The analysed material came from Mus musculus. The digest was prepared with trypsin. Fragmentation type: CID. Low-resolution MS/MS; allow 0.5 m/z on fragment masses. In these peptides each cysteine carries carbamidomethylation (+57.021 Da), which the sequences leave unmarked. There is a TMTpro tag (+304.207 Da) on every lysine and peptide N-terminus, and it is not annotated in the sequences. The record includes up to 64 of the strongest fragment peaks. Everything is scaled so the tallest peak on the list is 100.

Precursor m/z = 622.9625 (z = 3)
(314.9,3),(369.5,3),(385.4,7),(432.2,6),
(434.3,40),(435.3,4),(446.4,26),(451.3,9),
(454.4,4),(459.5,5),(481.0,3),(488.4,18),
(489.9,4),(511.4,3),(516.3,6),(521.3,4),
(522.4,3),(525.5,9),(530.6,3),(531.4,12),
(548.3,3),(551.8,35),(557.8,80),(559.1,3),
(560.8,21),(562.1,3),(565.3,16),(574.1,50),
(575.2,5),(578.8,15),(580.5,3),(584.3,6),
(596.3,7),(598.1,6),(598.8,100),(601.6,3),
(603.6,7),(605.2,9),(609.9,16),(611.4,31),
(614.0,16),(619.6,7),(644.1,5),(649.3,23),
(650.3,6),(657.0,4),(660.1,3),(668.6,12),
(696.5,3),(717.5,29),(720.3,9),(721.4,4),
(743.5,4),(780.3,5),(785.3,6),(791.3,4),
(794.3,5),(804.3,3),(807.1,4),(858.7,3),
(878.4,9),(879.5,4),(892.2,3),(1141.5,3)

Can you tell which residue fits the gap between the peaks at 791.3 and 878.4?
A gap of 87.1 fits serine (S), residue mass 87.0.

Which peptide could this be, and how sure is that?
  EPPPS[+79.9663]PSAAPS[+79.9663]PLR, very strong, 99%

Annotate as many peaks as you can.
y3 385.4
b1 434.3
b1 isotope 435.3
y4-H3PO4 454.4
y9 2+ 488.4
b7-H3PO4 2+ 489.9
b8-H3PO4 2+ 525.5
b2 531.4
b9-H3PO4 2+ 560.8
b8-H2O 2+ 565.3
b8 2+ 574.1
b9 2+ 609.9
y5 649.3
y5 isotope 650.3
y13-H3PO4 2+ or y12 2+ 668.6
y13 2+ 717.5
y6 720.3
y6 isotope 721.4
y8-H3PO4 780.3
y7 791.3
b5-H3PO4 794.3
y8 878.4
y8 isotope 879.5
b5 892.2
y11-H3PO4 1141.5